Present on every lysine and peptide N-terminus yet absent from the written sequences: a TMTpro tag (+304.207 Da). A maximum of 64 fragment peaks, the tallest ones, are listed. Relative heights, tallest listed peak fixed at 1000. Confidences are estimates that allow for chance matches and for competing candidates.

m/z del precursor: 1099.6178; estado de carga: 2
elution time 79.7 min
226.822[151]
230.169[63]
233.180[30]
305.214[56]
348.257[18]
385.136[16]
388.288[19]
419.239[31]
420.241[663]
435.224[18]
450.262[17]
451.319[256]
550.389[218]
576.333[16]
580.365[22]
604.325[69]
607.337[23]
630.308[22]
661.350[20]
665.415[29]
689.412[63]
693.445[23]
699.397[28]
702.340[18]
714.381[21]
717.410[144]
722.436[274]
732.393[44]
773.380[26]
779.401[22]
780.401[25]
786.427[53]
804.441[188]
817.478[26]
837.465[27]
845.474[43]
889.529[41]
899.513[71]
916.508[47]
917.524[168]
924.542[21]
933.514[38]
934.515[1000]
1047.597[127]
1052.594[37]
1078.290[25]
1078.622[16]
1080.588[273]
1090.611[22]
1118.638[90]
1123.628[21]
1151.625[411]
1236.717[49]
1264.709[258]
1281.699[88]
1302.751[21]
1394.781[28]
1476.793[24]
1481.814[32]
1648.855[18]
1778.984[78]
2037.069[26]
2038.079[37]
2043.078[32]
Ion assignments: 305.21 (intact tag), 385.14 (PDGD internal), 420.24 (b1), 435.22 (SLYA internal), 451.32 (y1), 550.39 (y2), 576.33 (a3), 604.33 (b3), 665.42 (y3), 689.41 (a4), 699.40 (b4-H2O), 717.41 (b4), 722.44 (y4), 786.43 (b5-H2O), 804.44 (b5), 837.47 (y5), 889.53 (a6), 899.51 (b6-H2O), 916.51 (y6-H2O), 917.52 (b6), 934.52 (y6), 1047.60 (y7), 1052.59 (a7), 1080.59 (b7), 1090.61 (parent-H2O++), 1118.64 (y8), 1123.63 (a8), 1151.63 (b8), 1236.72 (a9), 1264.71 (b9), 1281.70 (y9), 1394.78 (y10), 1476.79 (b11), 1481.81 (y11), 1778.98 (y14)
What it could be:
1) DPSLSLYAIPDGDVK, firm, 99%
PTMs: only the fixed ones
Precursor error: +3.8 ppm
Share of listed intensity explained: 85%
Bonds covered: 13 of 14
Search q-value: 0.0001
Measured neutral mass: 2197.221 Da
Order not shown by the fragments: P2-S3
Apparently also in the isolation window: SNTPILVDGKDVM[Oxidation]PEVNAVLEK (3+, m/z 1099.62): 580.37 (y2), 607.34 (b3), 693.45 (y3), 817.48 (b5), 1302.75 (y9)

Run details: The digesting enzyme was trypsin. Mass spectrometer: Orbitrap Fusion Lumos.